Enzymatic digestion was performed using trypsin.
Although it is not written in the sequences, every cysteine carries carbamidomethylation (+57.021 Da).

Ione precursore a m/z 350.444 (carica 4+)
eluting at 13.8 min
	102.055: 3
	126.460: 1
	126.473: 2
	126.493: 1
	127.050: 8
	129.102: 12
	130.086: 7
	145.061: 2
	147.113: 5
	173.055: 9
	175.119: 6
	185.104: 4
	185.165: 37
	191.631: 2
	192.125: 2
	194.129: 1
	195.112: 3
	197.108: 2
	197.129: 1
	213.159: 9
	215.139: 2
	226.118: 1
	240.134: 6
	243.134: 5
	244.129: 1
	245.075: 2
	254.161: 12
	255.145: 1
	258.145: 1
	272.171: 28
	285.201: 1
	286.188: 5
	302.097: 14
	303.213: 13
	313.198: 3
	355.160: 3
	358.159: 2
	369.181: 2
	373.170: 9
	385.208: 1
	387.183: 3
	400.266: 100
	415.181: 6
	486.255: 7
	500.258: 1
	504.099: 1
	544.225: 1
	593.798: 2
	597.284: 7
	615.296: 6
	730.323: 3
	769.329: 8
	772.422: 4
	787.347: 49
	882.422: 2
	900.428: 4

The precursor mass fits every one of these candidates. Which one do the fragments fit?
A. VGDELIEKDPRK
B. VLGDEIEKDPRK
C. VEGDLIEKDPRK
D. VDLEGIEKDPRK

VLGDEIEKDPRK, listed as B.

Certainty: very likely
Annotation:
102.055: immonium E
129.102: y1-H2O
130.086: y1-NH3
145.061: int GD-CO
147.113: y1
173.055: int GD
185.165: a2
192.125: y3-NH3(2+)
213.159: b2
215.139: int EI-CO
243.134: int EI
244.129: int KD
245.075: int DE
254.161: int PR
258.145: y6(3+)
285.201: y2-H2O
286.188: y2-NH3
302.097: int GDE
303.213: y2
355.160: int EKD-H2O
358.159: int DEI
373.170: int EKD
385.208: b4
400.266: y3
415.181: int LGDE
486.255: int IEKD
500.258: b9(2+)
593.798: y10(2+)
772.422: y6